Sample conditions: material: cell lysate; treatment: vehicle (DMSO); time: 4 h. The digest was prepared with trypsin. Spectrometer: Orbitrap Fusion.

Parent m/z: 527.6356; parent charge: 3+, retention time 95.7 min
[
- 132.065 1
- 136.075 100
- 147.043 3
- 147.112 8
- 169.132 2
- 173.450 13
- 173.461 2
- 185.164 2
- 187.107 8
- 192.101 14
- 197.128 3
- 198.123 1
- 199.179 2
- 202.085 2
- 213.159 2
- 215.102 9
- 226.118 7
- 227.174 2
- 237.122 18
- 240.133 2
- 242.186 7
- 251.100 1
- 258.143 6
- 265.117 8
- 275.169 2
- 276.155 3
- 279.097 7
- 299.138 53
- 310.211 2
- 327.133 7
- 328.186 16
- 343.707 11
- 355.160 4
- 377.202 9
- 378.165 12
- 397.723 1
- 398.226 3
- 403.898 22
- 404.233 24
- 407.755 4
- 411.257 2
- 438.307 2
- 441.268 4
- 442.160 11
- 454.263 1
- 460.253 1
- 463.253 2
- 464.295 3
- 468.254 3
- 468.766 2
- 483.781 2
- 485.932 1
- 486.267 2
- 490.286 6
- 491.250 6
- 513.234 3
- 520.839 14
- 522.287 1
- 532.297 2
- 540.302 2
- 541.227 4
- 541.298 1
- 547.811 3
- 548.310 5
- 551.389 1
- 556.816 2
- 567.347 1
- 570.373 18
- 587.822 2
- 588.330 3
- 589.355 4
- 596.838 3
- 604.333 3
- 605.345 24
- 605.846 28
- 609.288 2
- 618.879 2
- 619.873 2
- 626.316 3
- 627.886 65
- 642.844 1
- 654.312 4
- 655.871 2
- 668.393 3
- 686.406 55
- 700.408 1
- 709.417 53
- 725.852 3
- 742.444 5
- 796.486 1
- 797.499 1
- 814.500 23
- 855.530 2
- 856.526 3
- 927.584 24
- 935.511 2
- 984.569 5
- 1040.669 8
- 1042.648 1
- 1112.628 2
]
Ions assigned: imm(Y) = 136.075, y(11)(2+) = 627.886, y(6) = 686.406, a(2) = 299.138, y(12)(2+) = 709.417, y(8) = 927.584, y(7) = 814.500, y(10)(2+) = 570.373, internal DVI = 328.186, y(9)(2+) = 520.839, internal YDV = 378.165, y(6)(2+) = 343.707, b(3) = 442.160, y(3) = 377.202, internal DV = 215.102, y(9) = 1040.669, internal DV-CO = 187.107, y(1) = 147.112, internal YD = 279.097, internal LK = 242.186, b(2) = 327.133, internal YDVI = 491.250, y(2)-H2O = 258.143, y(4) = 490.286, y(7)(2+) = 407.755, internal DVIL = 441.268, b(4) = 541.227, y(5) = 589.355, b(5) = 654.312, a(4) = 513.234, y(6)-H2O = 668.393, y(2) = 276.155, y(8)(2+) = 464.295, internal PV = 197.128, a(5) = 626.316, internal PVI = 310.211, internal VI-CO = 185.164, internal LKPV = 438.307, internal VI = 213.159, internal PV-CO = 169.132, internal PVITE = 540.302, internal IL-CO = 199.179, y(11)-H2O(2+) = 618.879, internal PVIT = 411.257, internal IL = 227.174, y(7)-H2O = 796.486, y(12)-H2O(2+) = 700.408, internal YD-CO = 251.100
Shortlist: {"YYDVILKPVITEK": 0.99}
Formula: C76H121N15O21 | Calculated monoisotopic mass: 1579.8861 Da | Bonds covered: 12 of 12 | Measured neutral mass: 1579.885 Da